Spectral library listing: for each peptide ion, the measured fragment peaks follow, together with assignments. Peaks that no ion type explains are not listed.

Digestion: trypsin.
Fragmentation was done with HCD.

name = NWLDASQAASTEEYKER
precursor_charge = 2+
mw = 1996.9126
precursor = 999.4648
moz=273.135, abundance=89, ion=a2 / moz=301.131, abundance=76, ion=b2 / moz=414.213, abundance=54, ion=b3 / moz=529.242, abundance=20, ion=b4 / moz=1041.480, abundance=68, ion=y8 / moz=1112.524, abundance=73, ion=y9 / moz=1183.559, abundance=90, ion=y10 / moz=1311.602, abundance=48, ion=y11 / moz=1398.647, abundance=65, ion=y12 / moz=1469.696, abundance=45, ion=y13
moz=1584.706, abundance=100, ion=y14
Estimated confidence: secure, 99%

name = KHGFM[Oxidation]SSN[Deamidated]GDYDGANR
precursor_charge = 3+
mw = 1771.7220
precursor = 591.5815
moz=136.075, abundance=37, ion=immonium Y / moz=175.118, abundance=15, ion=y1 / moz=288.081, abundance=14, ion=int(N[Deamidated]GD) / moz=289.160, abundance=15, ion=y2 / moz=417.220, abundance=100, ion=y4 / moz=453.686, abundance=15, ion=b8²⁺ / moz=532.248, abundance=94, ion=y5 / moz=539.717, abundance=34, ion=b10²⁺ / moz=695.312, abundance=49, ion=y6 / moz=810.337, abundance=29, ion=y7
moz=867.358, abundance=33, ion=y8 / moz=982.389, abundance=52, ion=y9 / moz=1078.431, abundance=19, ion=b10
Estimated confidence: probable, 95%